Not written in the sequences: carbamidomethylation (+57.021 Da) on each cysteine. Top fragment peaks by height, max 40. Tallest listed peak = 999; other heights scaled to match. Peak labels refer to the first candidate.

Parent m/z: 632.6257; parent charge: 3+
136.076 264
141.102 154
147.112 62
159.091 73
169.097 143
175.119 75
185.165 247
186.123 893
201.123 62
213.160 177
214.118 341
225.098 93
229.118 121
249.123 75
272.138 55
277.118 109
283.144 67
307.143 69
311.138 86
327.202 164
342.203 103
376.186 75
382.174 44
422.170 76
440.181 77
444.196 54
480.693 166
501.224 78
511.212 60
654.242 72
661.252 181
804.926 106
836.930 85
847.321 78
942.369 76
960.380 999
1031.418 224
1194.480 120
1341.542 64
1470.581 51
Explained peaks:
136.076  imm Y
141.102  internal-AP-CO
147.112  y1+
159.091  imm W
169.097  internal-AP
185.165  internal-VL-CO
186.123  a2+
201.123  internal-VE-CO
213.160  internal-VL
214.118  b2+
229.118  internal-VE
249.123  internal-EF-CO
277.118  internal-EF
283.144  internal-FY-CO
307.143  y2+
311.138  internal-FY
327.202  b3+
342.203  internal-LVE
376.186  internal-VEF
382.174  internal-FYA
422.170  internal-EFY-H2O
440.181  internal-EFY
444.196  y3+
480.693  y7++
501.224  y4+
654.242  internal-PW(ox)CGH
661.252  y5+
960.380  y7+
1031.418  y8+
1194.480  y9+
1341.542  y10+
1470.581  y11+
Likeliest peptide: NVLVEFYAPW(ox)CGHCK
ID confidence: 55%
Competing matches: NVLVEFYAP(ox)WCGHCK, 15%; none of these, 30%
The doubt is over which residue is modified.
Observed mass: 1894.855 Da

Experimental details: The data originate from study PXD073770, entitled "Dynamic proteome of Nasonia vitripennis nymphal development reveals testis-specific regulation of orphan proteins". Organism of origin: Nasonia vitripennis. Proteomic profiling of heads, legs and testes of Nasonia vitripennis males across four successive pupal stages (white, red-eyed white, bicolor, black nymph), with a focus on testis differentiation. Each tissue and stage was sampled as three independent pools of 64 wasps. Protease: trypsin. These spectra were measured on Q Exactive HF.